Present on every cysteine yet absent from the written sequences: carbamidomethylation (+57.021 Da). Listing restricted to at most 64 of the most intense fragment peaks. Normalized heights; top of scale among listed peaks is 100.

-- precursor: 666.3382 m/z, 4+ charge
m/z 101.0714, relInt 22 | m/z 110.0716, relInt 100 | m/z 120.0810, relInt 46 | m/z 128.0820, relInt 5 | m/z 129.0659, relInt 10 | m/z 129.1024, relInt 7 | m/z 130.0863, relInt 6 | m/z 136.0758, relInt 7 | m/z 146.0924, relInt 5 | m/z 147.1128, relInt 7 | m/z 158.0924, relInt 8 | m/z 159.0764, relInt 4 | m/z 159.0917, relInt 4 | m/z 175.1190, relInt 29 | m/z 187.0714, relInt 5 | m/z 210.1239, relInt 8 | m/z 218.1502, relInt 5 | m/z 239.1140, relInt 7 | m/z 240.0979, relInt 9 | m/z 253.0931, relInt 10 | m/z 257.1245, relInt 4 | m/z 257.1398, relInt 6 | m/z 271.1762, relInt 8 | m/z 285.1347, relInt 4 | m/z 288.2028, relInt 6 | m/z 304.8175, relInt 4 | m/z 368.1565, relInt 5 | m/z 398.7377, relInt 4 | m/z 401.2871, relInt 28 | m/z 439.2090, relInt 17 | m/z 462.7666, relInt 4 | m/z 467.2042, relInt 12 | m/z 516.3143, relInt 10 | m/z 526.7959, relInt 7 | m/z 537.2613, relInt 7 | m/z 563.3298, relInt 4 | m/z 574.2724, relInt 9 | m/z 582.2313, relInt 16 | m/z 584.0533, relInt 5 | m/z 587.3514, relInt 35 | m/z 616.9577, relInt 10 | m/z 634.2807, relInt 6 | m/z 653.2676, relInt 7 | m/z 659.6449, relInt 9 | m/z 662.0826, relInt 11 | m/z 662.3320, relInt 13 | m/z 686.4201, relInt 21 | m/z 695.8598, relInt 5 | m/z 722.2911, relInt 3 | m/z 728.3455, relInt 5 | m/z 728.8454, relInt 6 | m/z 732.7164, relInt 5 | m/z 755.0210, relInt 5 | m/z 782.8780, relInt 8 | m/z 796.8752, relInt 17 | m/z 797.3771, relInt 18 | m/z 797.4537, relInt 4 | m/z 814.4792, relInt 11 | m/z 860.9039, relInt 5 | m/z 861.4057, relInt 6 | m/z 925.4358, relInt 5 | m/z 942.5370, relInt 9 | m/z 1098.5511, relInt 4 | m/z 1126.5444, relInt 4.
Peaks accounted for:
mz,ion
175.1190,y1 +R
288.2028,y2 +L
401.2871,y3 +I
516.3143,y4 +D
587.3514,y5 +A
686.4201,y6 +V
814.4792,y7 +Q
942.5370,y8 +Q
732.7164,y19(3+)
584.0533,y20(4+) +H
467.2042,b4
582.2313,b5 +D
653.2676,b6 +A
728.3455,b13(2+)
796.8752,b14(2+) +H
860.9039,b15(2+) +Q
574.2724,b15(3+)
616.9577,b16(3+) +Q
659.6449,b17(3+) +Q
158.0924,y1-NH3
271.1762,y2-NH3
797.4537,y7-NH3
398.7377,y7-H2O(2+)
462.7666,y8-H2O(2+)
526.7959,y9-H2O(2+)
722.2911,b7-H2O
439.2090,a4
662.0826,precursor-NH3(4+)
159.0764,int. AS
187.0714,int. DA
253.0931,int. HD
257.1245,int. QQ
257.1398,int. FH-CO
285.1347,int. FH
101.0714,immonium Q
110.0716,immonium H
120.0810,immonium F
662.3320,precursor-NH3(4+)+i
728.8454,b13(2+)+i
797.3771,b14(2+)+i
861.4057,b15(2+)+i
Suggested sequence: (pyro)-QAFHDASFMLRPAHQQQVADILR
Confidence: 99%
Other contenders: none found
Modifications: cyclisation to pyroglutamate on the N-terminus
Elemental formula: C118H180N36O33S
Intensity explained: 80%
Backbone bonds with an ion: 14 of 22
Species: Escherichia coli
Observed mass: 2661.324 Da
Order taken from the database: Q1-F3, S7-A13

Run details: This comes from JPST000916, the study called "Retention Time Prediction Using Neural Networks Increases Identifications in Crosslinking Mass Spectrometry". Source species: Escherichia coli. E. coli K-12 lysate SEC-fractionated, crosslinked with DSS, pooled, reduced/alkylated, LysC/trypsin digested, SCX and hSAX fractionated; nano-RP C18 50 cm LC, Q Exactive HF (or Fusion Lumos), top10 stepped-HCD, precursors z=3-6. Experimental condition: strain: K-12 BW25113; material: cell lysate (soluble high molecular weight proteome); treatment: crosslinked with disuccinimidyl suberate; extract: SEC fractions pooled, SCX and hSAX fractionation; fraction: SCX 18, hSAX 10. Proteins were subjected to digestion with trypsin.